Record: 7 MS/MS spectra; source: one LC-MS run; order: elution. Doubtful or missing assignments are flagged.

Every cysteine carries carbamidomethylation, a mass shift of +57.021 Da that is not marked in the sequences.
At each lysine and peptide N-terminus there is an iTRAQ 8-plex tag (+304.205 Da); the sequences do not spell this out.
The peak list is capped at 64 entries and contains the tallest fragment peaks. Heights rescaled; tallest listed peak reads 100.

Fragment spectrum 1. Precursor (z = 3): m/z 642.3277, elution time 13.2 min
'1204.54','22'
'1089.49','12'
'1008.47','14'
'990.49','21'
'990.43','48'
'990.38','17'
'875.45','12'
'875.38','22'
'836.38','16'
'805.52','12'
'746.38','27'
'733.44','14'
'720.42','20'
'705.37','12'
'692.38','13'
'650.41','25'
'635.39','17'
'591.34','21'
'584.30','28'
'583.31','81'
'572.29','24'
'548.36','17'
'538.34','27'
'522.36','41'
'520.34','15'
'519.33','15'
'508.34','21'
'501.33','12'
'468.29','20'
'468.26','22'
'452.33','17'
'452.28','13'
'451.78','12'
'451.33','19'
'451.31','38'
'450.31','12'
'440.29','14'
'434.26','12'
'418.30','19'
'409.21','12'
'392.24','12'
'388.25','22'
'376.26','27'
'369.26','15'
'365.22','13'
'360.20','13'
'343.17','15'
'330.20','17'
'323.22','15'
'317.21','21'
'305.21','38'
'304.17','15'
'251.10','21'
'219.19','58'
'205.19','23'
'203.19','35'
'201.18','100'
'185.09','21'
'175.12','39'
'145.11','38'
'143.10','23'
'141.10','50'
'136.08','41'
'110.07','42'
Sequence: YDYEN(deam)VDAGAAK (high)
Elemental formula: C71[13C]14H129N19[15N]2O29
Precursor neutral mass: 1923.961 Da
Labelled peaks:
136.08 → imm. Y
305.21 → tag ion
440.29 → a1
522.36 → y2
583.31 → b2
650.41 → y4
746.38 → b3
990.43 → b5
1089.49 → b6
1204.54 → b7

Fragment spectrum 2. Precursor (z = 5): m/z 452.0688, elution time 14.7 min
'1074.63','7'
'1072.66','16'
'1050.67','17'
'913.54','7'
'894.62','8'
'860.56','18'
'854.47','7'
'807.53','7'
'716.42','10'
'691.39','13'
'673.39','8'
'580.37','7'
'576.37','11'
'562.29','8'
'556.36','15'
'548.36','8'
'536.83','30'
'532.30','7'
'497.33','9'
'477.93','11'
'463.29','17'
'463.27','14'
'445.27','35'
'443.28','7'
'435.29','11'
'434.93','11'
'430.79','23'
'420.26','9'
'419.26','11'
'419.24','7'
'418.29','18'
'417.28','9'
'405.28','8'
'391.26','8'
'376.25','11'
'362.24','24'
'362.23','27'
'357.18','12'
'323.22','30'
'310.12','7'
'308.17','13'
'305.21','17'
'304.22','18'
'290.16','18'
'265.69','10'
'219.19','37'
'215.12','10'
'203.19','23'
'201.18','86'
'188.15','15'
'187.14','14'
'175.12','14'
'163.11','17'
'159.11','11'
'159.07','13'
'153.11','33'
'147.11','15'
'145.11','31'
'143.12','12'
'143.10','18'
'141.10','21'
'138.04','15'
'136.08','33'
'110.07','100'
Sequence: GTLDAIGLHPDGPVKR via the M+2 peak (low)
Precursor neutral mass: 2255.308 Da (M+2 peak)
Labelled peaks:
110.07 → imm. H
175.12 → y1
362.23 → b1
430.79 → y5 2+
435.29 → a2
445.27 → b2-H2O
463.29 → b2
536.83 → y7 2+
548.36 → a3
576.37 → b3
673.39 → b4-H2O
691.39 → b4
860.56 → y5
1072.66 → y7

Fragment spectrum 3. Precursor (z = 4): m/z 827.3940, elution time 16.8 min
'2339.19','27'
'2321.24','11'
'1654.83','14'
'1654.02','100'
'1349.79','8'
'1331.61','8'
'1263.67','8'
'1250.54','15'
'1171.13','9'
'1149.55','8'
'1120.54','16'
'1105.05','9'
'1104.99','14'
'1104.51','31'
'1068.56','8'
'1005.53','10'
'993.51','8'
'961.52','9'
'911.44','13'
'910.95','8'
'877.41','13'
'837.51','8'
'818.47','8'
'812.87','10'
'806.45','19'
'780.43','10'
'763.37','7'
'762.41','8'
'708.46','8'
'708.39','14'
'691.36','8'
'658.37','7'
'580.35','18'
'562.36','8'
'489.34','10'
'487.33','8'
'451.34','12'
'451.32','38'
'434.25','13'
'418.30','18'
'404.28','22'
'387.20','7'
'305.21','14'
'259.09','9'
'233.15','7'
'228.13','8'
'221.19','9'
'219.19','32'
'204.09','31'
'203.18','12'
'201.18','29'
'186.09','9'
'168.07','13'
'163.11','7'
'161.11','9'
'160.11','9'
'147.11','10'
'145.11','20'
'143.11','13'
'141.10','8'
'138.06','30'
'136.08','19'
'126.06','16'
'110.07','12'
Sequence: EQEAN(deam)QSNFRDPVSNADYEVQEK (low) / EQ(deam)EANQSNFRDPVSNADYEVQEK (very low)
The site of the modification is ambiguous.
Precursor neutral mass: 3305.547 Da
Labelled peaks (best match):
434.25 → b1
451.32 → y1
562.36 → y2-H2O
580.35 → y2
691.36 → b3
812.87 → b11 2+
877.41 → b5
910.95 → b13 2+
1104.51 → b17 2+
1250.54 → b19 2+

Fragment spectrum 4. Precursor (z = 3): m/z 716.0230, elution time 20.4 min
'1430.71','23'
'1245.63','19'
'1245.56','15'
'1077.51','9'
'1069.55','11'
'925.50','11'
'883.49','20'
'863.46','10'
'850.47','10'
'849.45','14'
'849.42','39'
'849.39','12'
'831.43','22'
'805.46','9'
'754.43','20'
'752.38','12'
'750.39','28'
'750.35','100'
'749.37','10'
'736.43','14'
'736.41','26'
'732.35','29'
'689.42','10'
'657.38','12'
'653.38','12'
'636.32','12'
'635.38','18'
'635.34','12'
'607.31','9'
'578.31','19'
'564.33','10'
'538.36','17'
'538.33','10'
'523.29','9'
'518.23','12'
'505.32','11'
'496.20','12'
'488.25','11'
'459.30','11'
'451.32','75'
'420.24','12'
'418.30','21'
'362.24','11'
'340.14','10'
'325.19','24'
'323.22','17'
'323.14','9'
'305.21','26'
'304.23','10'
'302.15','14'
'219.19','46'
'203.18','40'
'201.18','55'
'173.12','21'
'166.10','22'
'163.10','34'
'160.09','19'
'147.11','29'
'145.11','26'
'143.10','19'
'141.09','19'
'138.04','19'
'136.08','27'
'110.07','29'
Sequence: GTDGDVIDADFT(-h2o)DSK (medium) / GTDGDVIDAD(-h2o)FTDSK (very low)
The site of the modification is ambiguous.
Precursor neutral mass: 2145.047 Da
Labelled peaks (best match):
362.24 → b1
451.32 → y1
538.36 → y2
578.31 → b3
635.34 → b4
653.38 → y3
732.35 → b5-H2O
736.41 → y4
750.35 → b5
831.43 → b6-H2O
849.42 → b6
883.49 → y5
1069.55 → y7

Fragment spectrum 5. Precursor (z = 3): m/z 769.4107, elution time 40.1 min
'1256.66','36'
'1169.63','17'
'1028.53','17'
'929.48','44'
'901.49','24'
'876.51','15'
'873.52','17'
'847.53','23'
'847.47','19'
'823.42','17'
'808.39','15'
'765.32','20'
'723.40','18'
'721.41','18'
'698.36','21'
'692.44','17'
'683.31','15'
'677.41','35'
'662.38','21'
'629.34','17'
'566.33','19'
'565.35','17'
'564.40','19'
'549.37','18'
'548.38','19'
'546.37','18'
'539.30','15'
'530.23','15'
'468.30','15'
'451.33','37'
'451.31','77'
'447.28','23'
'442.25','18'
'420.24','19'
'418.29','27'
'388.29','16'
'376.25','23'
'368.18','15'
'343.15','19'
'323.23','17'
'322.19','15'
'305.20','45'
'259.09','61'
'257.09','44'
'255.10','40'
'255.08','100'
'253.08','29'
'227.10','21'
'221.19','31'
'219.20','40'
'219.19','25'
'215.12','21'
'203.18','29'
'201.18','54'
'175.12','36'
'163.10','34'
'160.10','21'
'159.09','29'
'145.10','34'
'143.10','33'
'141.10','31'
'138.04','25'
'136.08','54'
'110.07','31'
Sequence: AAVMHDVLDAMPEGIK via the M+1 peak (low)
Precursor neutral mass: 2305.210 Da (M+1 peak)
Labelled peaks:
110.07 → imm. H
376.25 → b1
451.33 → y1
564.40 → y2
677.41 → b4
847.53 → y5
901.49 → a6
929.48 → b6
1256.66 → b9

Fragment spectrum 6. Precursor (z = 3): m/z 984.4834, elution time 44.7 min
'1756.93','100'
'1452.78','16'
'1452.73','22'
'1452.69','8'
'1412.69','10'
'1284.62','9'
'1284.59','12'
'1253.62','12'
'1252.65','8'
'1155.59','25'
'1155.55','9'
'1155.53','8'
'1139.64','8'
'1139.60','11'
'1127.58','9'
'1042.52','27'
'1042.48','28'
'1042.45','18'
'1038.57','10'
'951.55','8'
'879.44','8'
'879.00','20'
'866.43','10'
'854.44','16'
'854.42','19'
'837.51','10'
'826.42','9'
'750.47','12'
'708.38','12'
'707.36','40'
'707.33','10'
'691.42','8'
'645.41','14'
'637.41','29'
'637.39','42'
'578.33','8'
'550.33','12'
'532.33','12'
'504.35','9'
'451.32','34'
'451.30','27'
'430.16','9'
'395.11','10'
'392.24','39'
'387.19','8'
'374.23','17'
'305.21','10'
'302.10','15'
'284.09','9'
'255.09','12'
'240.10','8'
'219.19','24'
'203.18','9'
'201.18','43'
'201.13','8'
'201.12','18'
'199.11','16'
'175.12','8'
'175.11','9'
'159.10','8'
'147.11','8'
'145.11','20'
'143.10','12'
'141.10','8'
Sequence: SWEFMGLEQN(deam)GEVTSNSIWK (medium) / SWEFMGLEQNGEVTSNSIWK via the M+1 peak (very low)
A deamidated peptide is hard to tell from a heavier isotope of the unmodified one.
Precursor neutral mass: 2950.428 Da
Labelled peaks (best match):
302.10 → internal N(deam)GE
305.21 → tag ion
430.16 → internal EQN(deam)G
451.32 → y1
550.33 → a2
578.33 → b2
637.39 → y2
707.36 → b3
750.47 → y3
837.51 → y4
854.44 → b4
951.55 → y5
1038.57 → y6
1042.48 → b6
1127.58 → a7
1139.64 → y7
1155.59 → b7
1284.62 → b8
1412.69 → b9

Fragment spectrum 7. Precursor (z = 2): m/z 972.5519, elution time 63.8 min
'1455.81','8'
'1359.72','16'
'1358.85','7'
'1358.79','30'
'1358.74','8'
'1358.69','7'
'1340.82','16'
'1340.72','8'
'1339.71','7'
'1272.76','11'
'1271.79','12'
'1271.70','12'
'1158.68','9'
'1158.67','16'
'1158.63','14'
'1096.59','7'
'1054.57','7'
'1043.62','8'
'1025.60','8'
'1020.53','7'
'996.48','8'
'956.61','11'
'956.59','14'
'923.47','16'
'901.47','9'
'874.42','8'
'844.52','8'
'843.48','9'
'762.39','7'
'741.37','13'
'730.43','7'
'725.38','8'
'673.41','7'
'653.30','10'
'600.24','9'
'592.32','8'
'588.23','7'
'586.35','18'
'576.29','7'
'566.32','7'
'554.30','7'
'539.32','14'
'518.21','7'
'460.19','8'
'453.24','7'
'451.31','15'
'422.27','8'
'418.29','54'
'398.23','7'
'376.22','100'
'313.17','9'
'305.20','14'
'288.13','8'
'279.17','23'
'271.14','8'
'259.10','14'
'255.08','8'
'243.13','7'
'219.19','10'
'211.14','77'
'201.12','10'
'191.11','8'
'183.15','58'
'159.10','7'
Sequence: LPTNILSDLSPIPLF (high)
Elemental formula: C85[13C]7H150N19[15N]O25
Precursor neutral mass: 1943.089 Da
Termini: one end was not made by the enzyme
Labelled peaks:
279.17 → y2
376.22 → y3
418.29 → b1
586.35 → y5
730.43 → b4
956.61 → b6
1025.60 → b7-H2O
1043.62 → b7
1158.67 → b8
1358.79 → b10
1455.81 → b11

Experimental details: Sample species: Arachis hypogaea. The sample: run type: fraction series; material: shell; extract: high-pH reversed-phase peptide fraction; itraq channels: mixed treatment conditions. Proteins were subjected to digestion with trypsin. Measured on TripleTOF 5600.